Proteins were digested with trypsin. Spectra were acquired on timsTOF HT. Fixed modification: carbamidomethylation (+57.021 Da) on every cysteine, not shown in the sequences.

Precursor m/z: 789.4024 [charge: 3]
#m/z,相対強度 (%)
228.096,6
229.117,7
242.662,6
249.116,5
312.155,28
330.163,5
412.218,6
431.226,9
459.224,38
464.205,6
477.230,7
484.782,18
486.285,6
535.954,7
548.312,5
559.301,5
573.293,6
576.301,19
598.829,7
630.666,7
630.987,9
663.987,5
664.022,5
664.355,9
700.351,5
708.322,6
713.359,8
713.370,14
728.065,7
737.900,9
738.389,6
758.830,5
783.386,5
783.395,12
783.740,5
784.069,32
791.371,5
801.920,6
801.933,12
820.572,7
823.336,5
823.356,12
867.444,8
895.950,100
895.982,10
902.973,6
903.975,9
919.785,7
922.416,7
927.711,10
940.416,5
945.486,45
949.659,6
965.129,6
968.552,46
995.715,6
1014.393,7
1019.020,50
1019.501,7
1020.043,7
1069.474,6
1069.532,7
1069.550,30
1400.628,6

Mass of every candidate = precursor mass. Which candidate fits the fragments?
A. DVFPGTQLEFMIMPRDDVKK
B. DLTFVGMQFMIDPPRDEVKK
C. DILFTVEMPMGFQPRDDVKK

DLTFVGMQFMIDPPRDEVKK (B). Ion matches (b and y): 1 for A, 15 for B and 2 for C.

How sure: 0.99
Peak assignments:
- 968.552: y8
- 484.782: y8^2
- 598.829: y10^2
- 664.355: y11^2
- 737.900: y12^2
- 801.920: y13^2
- 867.444: y14^2
- 895.950: y15^2
- 945.486: y16^2
- 1019.020: y17^2
- 1069.550: y18^2
- 229.117: b2
- 330.163: b3
- 477.230: b4
- 576.301: b5
- 486.285: y4-NH3
- 312.155: b3-H2O
- 459.224: b4-H2O
- 548.312: a5
- 783.395: p-H2O^3
- 783.740: p-NH3^3